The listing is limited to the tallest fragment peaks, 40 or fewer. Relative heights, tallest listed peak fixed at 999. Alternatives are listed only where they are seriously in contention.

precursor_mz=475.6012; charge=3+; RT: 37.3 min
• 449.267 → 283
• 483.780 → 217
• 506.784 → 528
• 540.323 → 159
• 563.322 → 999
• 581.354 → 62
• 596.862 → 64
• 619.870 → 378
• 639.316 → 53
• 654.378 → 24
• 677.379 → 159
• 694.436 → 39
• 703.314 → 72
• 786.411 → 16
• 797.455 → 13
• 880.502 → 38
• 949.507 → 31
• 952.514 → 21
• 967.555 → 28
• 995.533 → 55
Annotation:
y8++	449.267
y9++ +D	506.784
y10++ +L	563.322
y11++ +I	619.870
y12++ +D	677.379
y5-NH3	581.354
y6-NH3	694.436
y8-NH3	880.502
y9-NH3	995.533
Candidate: ADILDS(fo)ALLRPGR 0.40
Observed mass: 1423.782 Da

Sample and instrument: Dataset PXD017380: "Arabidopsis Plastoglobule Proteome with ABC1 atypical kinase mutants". The sample under study is from Arabidopsis thaliana. Experimental condition: strain: Col-0; time: 2.5 weeks growth; medium: soil, 16 hour photoperiod. Peptides were generated by digestion with trypsin. These spectra were measured on Q Exactive.